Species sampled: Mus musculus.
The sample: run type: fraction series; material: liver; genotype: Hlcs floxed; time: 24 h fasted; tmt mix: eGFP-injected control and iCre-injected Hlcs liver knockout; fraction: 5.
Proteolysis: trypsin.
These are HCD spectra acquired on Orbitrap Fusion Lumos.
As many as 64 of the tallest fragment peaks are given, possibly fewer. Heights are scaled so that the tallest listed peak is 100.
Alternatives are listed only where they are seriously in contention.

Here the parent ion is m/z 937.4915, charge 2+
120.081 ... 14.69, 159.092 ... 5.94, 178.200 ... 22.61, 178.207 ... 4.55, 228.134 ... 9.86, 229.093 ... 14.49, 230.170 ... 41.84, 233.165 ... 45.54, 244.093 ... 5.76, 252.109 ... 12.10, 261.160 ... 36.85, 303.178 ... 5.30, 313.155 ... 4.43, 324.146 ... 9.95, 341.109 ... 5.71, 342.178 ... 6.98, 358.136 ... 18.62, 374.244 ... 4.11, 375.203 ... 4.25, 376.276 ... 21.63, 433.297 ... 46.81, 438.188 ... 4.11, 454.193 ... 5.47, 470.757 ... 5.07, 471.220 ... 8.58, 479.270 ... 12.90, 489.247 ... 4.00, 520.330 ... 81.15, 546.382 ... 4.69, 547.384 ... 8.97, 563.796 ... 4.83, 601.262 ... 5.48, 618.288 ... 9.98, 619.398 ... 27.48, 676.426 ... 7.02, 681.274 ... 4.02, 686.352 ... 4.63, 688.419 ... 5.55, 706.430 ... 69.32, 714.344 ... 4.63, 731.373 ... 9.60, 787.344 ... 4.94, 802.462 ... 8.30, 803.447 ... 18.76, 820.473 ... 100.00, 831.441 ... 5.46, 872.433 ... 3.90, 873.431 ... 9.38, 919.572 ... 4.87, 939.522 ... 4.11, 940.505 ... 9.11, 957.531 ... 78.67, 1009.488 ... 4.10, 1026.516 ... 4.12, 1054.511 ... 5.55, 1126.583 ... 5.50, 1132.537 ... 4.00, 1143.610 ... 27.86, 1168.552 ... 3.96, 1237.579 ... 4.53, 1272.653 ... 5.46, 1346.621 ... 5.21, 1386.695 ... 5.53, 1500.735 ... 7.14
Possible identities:
- IFINNEWHNSVSGK(tmt)	99%
Modified residues: a TMT 6/10/11-plex tag on K14; Chemical formula: C82[13C]4H129N22[15N]O24; Explained intensity: 86%; Backbone bonds with an ion: 12 of 13; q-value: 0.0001; Source protein: Aldehyde dehydrogenase 1A1 (Aldh1a1, P24549); Protein positions: 23-36; Residues the ladder does not order: I1-F2
Fragment matches: y6 = 820.473 | y3 = 520.330 | y7 = 957.531 | y5 = 706.430 | y2 = 433.297 | a2 = 233.165 | whole tag = 230.170 | b2 = 261.160 | y8 = 1143.610 | y4 = 619.398 | y1 = 376.276 | y6-NH3 = 803.447 | internal-NNE = 358.136 | F immonium = 120.081 | internal-NN = 229.093 | y7²⁺ = 479.270 | internal-HN = 252.109 | internal-WH = 324.146 | internal-IN = 228.134 | b6 = 731.373 | y7-NH3 = 940.505 | internal-INNE = 471.220 | y6-H2O = 802.462 | y11 = 1500.735 | internal-INN = 342.178 | W immonium = 159.092 | internal-NE = 244.093 | y5-H2O = 688.419 | b8 = 1054.511 | y10 = 1386.695 | y8-NH3 = 1126.583 | y9 = 1272.653 | y7-NH3²⁺ = 470.757 | y8-NH3²⁺ = 563.796 | b6-NH3 = 714.344 | b10-H2O = 1237.579 | internal-FIN = 375.203 | a8 = 1026.516 | y7-H2O = 939.522 | b3 = 374.244 | internal-WHN = 438.188 | internal-FINN = 489.247 | b9 = 1168.552 | y13-NH3²⁺ = 872.433